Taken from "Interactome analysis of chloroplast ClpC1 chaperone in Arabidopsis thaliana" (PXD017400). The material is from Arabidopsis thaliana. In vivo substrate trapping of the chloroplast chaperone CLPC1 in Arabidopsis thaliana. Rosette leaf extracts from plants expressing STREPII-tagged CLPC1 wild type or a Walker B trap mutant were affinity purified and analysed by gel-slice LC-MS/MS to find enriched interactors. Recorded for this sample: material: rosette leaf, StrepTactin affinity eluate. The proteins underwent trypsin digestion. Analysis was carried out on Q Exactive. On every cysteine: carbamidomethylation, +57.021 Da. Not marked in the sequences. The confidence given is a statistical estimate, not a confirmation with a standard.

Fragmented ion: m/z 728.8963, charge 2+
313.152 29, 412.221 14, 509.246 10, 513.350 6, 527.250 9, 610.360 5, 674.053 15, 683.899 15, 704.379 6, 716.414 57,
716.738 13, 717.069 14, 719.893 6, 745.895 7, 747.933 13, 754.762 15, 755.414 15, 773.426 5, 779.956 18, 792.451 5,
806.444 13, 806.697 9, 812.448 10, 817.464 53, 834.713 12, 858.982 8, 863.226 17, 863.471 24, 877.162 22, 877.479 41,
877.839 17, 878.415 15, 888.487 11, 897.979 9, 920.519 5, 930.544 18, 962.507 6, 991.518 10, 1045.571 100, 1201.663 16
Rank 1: [Formyl]-VQGVDITPYPIAR 90%
PTMs: formylation on the N-terminus; Elemental formula: C66H105N17O20; Theoretical neutral mass: 1455.7722 Da; Precursor error: +4.0 ppm; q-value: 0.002; Residues the ladder does not order: V1-Q2, P8-R13
Peaks accounted for:
* 313.152 = b3
* 412.221 = b4
* 527.250 = b5
* 716.414 = y6
* 719.893 = precursor-H2O++
* 817.464 = y7
* 930.544 = y8
* 1045.571 = y9
* 1201.663 = y11